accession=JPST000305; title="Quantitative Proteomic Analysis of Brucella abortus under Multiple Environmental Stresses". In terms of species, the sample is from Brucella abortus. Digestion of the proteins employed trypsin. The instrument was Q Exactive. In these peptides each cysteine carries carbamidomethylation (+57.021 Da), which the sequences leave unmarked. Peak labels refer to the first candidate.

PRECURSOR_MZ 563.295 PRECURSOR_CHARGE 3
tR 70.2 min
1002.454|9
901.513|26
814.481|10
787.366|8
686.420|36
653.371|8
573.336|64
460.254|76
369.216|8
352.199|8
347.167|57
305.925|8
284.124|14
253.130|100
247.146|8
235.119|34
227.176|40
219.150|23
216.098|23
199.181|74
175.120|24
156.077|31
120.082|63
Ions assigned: Imm-F (120.082), y1 (175.120), int(LL-CO) (199.181), int(SQ) (216.098), int(LL) (227.176), int(DAP) (284.124), y3 (347.167), y4 (460.254), y5 (573.336), y6 (686.420), b8 (787.366), y7 (814.481), y8 (901.513), b10 (1002.454)
Putative peptide: FGDAPEGISQLLLGDR
Estimated probability: 90%
Mods: none
Chemical formula: C74H118N20O25
Intensity explained: 70%
Bonds covered: 7 of 15
Organism: Brucella abortus
Neutral mass: 1686.863 Da